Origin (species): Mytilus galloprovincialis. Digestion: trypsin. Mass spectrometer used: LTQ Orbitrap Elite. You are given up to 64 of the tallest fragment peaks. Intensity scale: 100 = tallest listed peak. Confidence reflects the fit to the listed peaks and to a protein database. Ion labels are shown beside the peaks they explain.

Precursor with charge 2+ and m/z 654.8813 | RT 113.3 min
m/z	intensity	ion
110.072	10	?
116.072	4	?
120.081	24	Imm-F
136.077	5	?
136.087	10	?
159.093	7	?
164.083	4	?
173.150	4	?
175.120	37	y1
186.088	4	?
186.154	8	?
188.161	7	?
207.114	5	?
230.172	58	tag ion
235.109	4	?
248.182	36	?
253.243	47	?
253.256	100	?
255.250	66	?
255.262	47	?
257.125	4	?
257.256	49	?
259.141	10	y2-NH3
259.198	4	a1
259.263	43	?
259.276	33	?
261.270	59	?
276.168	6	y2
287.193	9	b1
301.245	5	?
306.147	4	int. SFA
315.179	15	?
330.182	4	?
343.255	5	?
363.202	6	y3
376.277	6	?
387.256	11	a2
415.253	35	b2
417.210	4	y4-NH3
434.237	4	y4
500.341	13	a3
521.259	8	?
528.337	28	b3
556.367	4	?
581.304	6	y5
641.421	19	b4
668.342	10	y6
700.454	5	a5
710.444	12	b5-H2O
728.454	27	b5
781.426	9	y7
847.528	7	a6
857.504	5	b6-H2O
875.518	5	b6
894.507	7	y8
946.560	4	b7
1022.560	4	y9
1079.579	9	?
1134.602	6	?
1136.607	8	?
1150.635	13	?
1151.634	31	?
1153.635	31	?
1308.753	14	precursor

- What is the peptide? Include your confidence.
  [+229.1629]-GQILSFASTR
Certainty: confident
Also possible: none close